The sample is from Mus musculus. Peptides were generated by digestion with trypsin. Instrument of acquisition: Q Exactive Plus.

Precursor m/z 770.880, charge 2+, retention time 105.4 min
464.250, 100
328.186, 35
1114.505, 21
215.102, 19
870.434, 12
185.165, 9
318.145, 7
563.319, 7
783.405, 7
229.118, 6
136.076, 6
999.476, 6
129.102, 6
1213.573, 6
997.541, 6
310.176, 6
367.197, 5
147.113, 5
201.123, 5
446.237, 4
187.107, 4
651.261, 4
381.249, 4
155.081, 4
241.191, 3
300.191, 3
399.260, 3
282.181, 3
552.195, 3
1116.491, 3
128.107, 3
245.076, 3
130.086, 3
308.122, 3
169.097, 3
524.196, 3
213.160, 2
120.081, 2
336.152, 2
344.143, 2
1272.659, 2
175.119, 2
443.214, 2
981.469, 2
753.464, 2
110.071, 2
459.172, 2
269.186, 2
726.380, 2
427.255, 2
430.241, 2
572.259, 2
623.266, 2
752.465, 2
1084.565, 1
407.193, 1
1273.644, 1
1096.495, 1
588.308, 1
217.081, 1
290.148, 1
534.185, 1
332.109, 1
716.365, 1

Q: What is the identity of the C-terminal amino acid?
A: That is lysine (K).

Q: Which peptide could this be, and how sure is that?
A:
- VDLVDESGYVPGYK [high, 99%]

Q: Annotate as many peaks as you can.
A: 129.102 (y1-H2O), 130.086 (y1-NH3), 136.076 (imm Y), 147.113 (y1), 155.081 (int. PG), 185.165 (int. LV-CO), 187.107 (a2), 201.123 (int. DL-CO), 213.160 (int. LV), 215.102 (b2), 217.081 (int. ES), 229.118 (int. DL), 245.076 (int. DE), 300.191 (a3), 308.122 (int. SGY), 310.176 (y2), 318.145 (int. PGY), 328.186 (b3), 332.109 (int. DES), 344.143 (int. VDE), 367.197 (y3), 399.260 (a4), 407.193 (int. SGYV), 427.255 (b4), 443.214 (int. DLVD), 446.237 (y4-H2O), 464.250 (y4), 563.319 (y5), 726.380 (y6), 783.405 (y7), 870.434 (y8), 981.469 (y9-H2O), 999.476 (y9), 1096.495 (y10-H2O), 1114.505 (y10), 1213.573 (y11)

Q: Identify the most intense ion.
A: It is y4 at m/z 464.250: the last 4 residues (PGYK), charge 1+.

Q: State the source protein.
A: Tubulin polymerization-promoting protein (Tppp, Q7TQD2), residues 192 to 205.